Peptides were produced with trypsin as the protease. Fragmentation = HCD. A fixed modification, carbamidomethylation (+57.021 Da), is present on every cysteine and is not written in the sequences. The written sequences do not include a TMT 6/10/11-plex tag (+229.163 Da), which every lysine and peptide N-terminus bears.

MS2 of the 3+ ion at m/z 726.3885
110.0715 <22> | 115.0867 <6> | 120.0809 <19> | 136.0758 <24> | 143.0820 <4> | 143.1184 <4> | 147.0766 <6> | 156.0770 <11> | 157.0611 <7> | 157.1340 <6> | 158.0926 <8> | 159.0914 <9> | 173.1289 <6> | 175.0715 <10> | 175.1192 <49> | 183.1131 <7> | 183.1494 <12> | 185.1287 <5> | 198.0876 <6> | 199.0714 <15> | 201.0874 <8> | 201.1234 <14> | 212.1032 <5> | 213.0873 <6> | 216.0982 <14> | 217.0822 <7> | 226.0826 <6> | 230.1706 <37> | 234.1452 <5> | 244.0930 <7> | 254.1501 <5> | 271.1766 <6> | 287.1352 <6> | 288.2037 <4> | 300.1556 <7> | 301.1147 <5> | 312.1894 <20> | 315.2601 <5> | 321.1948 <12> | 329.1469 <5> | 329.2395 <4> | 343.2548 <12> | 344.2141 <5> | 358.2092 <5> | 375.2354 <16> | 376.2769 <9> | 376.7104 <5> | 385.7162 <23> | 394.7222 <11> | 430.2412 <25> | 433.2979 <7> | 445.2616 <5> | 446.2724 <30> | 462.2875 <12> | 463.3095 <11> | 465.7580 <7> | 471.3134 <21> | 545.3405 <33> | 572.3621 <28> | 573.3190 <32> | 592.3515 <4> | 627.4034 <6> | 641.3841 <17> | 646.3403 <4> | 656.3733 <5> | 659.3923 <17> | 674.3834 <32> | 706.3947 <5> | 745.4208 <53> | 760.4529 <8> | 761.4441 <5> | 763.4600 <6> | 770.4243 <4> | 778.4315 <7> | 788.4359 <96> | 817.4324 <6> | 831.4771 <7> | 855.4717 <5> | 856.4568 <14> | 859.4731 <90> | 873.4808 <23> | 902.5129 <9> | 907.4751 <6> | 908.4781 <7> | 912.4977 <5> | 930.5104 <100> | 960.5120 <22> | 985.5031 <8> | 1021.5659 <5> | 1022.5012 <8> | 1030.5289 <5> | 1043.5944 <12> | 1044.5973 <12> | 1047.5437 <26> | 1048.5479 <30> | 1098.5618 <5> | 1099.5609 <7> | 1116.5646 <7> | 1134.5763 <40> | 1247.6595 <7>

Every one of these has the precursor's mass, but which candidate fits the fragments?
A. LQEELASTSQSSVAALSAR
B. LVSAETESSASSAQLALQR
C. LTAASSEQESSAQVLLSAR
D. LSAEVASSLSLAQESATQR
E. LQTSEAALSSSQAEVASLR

LQTSEAALSSSQAEVASLR, listed as E. Matches (b and y ions) = 5 for A, 3 for B, 4 for C, 2 for D and 20 for E.

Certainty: 99%
Identified fragments: y1 (175.1192), y2 (288.2037), y3 (375.2354), y4 (446.2724), y5 (545.3405), y6 (674.3834), y7 (745.4208), y8 (873.4808), y9 (960.5120), y10 (1047.5437), y11 (1134.5763), y12 (1247.6595), b1 (343.2548), b2 (471.3134), b3 (572.3621), b4 (659.3923), b5 (788.4359), b6 (859.4731), b7 (930.5104), b8 (1043.5944), y1-NH3 (158.0926), y2-NH3 (271.1766), y3-NH3 (358.2092), y6-H2O (656.3733), y8-H2O (855.4717), y8-NH3 (856.4568), y11-H2O (1116.5646), b4-H2O (641.3841), b5-H2O (770.4243), b7-H2O (912.4977), a1 (315.2601), a6 (831.4771), a7 (902.5129), internal-AA-CO (115.0867), internal-AA (143.0820), internal-SS-CO (147.0766), internal-SS-H2O (157.0611), internal-AL-CO (157.1340), internal-LS-CO (173.1289), internal-SS (175.0715), internal-LS-H2O (183.1131), internal-AL (185.1287), internal-SQ-H2O (198.0876), internal-SE-H2O (199.0714), internal-EA (201.0874), internal-LS (201.1234), internal-SQ (216.0982), internal-SE (217.0822), internal-SQA (287.1352), internal-AEV (300.1556), internal-QAE (329.1469), tag ion (230.1706), b8 iso1 (1044.5973), y10 iso1 (1048.5479)